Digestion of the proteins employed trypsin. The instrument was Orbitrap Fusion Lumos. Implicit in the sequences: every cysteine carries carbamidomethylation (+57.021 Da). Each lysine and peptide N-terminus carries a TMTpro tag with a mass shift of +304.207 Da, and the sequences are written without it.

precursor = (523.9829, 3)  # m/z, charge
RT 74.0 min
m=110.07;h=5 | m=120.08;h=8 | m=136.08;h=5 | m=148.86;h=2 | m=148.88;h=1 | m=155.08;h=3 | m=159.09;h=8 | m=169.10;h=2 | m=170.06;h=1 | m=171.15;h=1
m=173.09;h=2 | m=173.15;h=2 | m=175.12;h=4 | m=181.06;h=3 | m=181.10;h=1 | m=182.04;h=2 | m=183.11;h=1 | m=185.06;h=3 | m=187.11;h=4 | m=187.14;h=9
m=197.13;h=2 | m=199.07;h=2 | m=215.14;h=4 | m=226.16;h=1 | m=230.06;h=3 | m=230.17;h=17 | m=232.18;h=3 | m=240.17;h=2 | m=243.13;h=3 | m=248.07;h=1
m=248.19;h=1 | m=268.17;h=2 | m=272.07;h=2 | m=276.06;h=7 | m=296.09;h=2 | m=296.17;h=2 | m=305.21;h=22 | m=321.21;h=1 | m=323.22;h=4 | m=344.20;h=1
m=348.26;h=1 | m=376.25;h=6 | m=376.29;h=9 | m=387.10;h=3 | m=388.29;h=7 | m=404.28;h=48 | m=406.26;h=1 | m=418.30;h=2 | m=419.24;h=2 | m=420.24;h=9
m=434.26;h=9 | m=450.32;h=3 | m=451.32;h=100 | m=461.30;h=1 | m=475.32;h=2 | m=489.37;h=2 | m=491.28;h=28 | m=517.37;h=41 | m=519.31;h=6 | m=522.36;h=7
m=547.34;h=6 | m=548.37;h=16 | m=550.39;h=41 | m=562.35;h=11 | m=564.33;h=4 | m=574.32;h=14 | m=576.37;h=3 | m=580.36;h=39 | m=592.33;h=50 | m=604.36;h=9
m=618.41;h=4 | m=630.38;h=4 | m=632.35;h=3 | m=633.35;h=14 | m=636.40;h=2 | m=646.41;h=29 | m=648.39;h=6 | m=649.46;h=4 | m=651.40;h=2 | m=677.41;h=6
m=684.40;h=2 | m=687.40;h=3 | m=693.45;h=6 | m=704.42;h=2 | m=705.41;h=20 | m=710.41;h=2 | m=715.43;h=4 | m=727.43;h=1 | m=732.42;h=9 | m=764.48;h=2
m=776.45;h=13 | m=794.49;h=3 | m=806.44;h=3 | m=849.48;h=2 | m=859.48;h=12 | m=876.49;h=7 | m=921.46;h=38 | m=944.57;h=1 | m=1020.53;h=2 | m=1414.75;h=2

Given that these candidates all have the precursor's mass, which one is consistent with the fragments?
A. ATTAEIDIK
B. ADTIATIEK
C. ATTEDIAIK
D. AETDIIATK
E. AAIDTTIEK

Answer: B, ADTIATIEK.

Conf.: firm
Assigned peaks: y1²⁺ 226.16, cleaved tag 305.21, a1 348.26, b1 376.25, y1 451.32, b2 491.28, y2-H2O 562.35, a3 564.33, b3-H2O 574.32, y2 580.36, b3 592.33, a4 677.41, b4-H2O 687.40, y3 693.45, b4 705.41, b5 776.45, y4 794.49, b6-H2O 859.48